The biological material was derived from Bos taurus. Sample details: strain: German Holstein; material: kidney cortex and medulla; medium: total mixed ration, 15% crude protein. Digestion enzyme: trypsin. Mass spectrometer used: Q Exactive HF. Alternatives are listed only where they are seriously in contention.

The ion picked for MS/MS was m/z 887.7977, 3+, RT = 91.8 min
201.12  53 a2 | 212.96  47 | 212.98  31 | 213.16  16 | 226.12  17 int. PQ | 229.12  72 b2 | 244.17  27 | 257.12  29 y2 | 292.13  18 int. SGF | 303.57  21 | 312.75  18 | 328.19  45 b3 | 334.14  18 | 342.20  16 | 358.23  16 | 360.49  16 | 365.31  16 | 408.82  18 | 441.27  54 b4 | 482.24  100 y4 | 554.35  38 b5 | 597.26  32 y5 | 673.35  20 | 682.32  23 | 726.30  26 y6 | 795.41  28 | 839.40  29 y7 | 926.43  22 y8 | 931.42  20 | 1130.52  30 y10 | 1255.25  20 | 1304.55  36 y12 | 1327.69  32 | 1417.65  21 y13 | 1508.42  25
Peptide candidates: {"DLVILLYETALLSSGFSLEDPQTH": "99%"}
PTMs: none
Calculated mass: 2660.3585 Da
Bonds covered: 13 of 23
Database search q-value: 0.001
Species: Bos taurus
Cleavage: one end was not made by the enzyme